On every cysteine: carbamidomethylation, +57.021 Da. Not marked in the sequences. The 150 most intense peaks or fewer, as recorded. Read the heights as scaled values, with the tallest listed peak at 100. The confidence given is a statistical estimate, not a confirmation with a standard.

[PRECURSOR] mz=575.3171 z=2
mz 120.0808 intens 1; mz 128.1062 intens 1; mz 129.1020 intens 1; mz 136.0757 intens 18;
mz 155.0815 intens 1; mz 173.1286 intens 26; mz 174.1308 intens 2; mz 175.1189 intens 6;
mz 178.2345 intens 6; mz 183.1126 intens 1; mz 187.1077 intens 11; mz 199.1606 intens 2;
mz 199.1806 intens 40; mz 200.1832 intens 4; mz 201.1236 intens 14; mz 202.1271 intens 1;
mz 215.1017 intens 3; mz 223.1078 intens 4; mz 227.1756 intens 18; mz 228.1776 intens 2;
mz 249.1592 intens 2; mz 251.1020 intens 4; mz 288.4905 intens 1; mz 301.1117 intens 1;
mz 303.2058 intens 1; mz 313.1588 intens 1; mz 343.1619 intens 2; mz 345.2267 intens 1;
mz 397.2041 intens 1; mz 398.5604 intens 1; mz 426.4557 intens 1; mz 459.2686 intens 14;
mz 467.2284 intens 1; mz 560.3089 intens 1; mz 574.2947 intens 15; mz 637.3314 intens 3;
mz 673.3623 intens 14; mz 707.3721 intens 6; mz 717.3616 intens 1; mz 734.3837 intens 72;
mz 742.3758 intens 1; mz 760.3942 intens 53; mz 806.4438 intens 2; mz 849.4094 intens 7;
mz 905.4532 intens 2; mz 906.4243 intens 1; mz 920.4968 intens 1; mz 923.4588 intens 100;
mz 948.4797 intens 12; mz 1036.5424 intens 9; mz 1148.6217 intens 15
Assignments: 136.0757: imm. Y, 175.1189: y1, 187.1077: int(SV), 199.1806: a2, 200.1832: a2 13C, 215.1017: int(VD), 223.1078: int(YS-CO), 227.1756: b2, 228.1776: b2 13C, 251.1020: int(YS), 301.1117: int(DNA), 345.2267: y3, 459.2686: y4, 673.3623: y6, 760.3942: y7, 905.4532: y8-H2O, 906.4243: y8-NH3, 923.4588: y8, 1036.5424: y9
Match: LLYSVDNAVR (almost certain, 99%)
PTMs: none
Chemical formula: C51H84N14O16
Error: +0.6 ppm
Intensity explained: 60%
Backbone bonds with an ion: 7 of 9
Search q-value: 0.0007

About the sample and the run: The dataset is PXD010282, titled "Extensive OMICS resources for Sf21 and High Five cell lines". The study's record names Spodoptera frugiperda and Trichoplusia ni. Sample details: strain: High Five; material: cells; extract: tryptic peptides, high pH reversed-phase prefractionated; method: MaxQuant Andromeda peak list, HCD FTMS. Enzymatic digestion was performed using trypsin. The peak lists were processed by MaxQuant, which moves fragments of known charge to their 1+ m/z.